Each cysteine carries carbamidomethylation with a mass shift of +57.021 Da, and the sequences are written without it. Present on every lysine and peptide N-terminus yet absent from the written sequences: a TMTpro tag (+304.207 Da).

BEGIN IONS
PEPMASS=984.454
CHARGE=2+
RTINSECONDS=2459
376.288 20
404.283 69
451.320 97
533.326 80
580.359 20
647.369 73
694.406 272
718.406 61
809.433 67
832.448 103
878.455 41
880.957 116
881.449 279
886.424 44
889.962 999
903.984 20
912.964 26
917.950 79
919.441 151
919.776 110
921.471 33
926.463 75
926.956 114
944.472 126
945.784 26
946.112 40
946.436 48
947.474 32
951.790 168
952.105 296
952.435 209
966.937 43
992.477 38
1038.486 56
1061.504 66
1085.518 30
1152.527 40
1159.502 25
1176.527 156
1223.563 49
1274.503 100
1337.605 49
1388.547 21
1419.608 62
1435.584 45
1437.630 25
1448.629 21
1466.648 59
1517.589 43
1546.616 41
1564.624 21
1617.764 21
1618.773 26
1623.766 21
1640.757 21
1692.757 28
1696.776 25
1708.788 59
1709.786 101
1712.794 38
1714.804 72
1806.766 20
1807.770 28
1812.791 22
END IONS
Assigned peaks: y1 (451.320), y2 (580.359), y3 (694.406), y4 (809.433), y9 (1435.584), y10 (1564.624), b1 (404.283), b2 (533.326), b3 (647.369), b4 (718.406), b5 (832.448), b6 (992.477), b8 (1274.503), b9 (1388.547), b10 (1517.589), y5-98 (878.455), y6-98 (1038.486), y7-98 (1152.527), y8-98 (1223.563), y9-98 (1337.605), y10-98 (1466.648), y10-18 (1546.616), b7-98 (1061.504), b8-98 (1176.527), b10-98 (1419.608), a1 (376.288)
Best hit: VENANCS(ph)DNEK, 0.99
Elemental formula: C64[13C]14H129N18[15N]4O32PS | Monoisotopic mass: 1966.8953 Da | Explained intensity: 33% | Organism: Plasmodium falciparum | Order not shown by the fragments: none

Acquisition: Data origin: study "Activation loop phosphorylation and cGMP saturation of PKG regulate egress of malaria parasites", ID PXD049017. The sample under study is from Plasmodium falciparum 3D7. Protease: trypsin. Acquisition details: instrument Orbitrap Eclipse, fragmentation CID.